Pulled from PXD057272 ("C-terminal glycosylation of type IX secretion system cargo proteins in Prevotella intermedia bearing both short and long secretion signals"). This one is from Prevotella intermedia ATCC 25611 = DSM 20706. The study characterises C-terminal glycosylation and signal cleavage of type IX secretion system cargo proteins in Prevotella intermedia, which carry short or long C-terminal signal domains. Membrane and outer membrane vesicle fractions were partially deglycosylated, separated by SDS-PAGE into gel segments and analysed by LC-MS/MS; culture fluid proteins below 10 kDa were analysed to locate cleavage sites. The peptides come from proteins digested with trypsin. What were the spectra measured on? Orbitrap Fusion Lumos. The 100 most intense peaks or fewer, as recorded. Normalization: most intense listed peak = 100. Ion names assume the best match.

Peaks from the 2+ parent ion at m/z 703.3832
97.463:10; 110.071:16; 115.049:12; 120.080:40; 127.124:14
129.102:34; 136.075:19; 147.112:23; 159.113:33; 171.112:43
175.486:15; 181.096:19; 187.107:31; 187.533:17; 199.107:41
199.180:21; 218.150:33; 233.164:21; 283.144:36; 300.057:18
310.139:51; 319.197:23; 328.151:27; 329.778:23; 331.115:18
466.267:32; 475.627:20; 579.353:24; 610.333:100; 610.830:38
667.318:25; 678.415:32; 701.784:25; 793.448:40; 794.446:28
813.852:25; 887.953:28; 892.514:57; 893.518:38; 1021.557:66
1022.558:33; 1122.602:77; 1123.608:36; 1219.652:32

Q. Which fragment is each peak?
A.
120.080 imm F
129.102 y1-H2O
147.112 y1
159.113 a2
171.112 int PT-CO
181.096 int PT-H2O
187.107 b2
199.107 int PT
218.150 y2
310.139 int PTE-H2O
319.197 y3
328.151 int PTE
466.267 y4
579.353 y5
610.333 y11²⁺
610.830 y11²⁺ M+1
678.415 y6
793.448 y7
794.446 y7 M+1
892.514 y8
893.518 y8 M+1
1021.557 y9
1022.558 y9 M+1
1122.602 y10
1123.608 y10 M+1
1219.652 y11

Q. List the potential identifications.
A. VSPTEVDVIFTAK
ID confidence: 99%

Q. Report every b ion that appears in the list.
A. b2.

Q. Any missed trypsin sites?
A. Missed cleavages: none.